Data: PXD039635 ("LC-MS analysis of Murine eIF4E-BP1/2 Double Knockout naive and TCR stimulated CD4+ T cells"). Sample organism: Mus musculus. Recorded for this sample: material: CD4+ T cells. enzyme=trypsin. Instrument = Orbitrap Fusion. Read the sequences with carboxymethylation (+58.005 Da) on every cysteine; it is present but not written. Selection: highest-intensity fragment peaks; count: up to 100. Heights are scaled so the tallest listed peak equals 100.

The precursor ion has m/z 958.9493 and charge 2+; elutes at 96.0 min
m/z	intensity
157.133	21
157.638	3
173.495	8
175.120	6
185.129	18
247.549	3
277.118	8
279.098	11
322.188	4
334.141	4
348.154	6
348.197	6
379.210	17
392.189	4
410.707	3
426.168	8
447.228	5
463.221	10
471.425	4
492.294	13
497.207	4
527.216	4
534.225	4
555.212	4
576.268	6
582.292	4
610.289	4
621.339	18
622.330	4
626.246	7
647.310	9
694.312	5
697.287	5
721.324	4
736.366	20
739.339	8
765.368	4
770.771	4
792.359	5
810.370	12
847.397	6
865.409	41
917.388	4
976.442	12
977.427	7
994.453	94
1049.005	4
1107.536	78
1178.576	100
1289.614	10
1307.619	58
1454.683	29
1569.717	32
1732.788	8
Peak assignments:
1178.576,y10
994.453,y8
1107.536,y9
1307.619,y11
865.409,y7
1569.717,y13
1454.683,y12
157.133,a2
736.366,y6
621.339,y5
185.129,b2
379.210,y3
492.294,y4
810.370,b7
976.442,y8-H2O
279.098,internal YD
463.221,b4
1289.614,y11-H2O
277.118,internal FE
426.168,internal YDF
739.339,b6
1732.788,y14
977.427,y8-NH3
175.120,y1
348.197,b3
348.154,internal FEA
847.397,y7-H2O
792.359,b7-H2O
447.228,internal ELGF
610.289,b5
555.212,internal YDFE
582.292,a5
322.188,y2
721.324,b6-H2O
Peptide call: ALYDFEALEEDELGFR
Confidence: almost certain, 99%
Monoisotopic mass: 1915.8840 Da | Error: +0.0 ppm | Matched intensity: 88% | Cleavages seen: 14 of 15 | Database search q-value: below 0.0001 | Protein: GRB2-related adaptor protein 2 (Grap2, O89100) | Residues the ladder does not order: A1-L2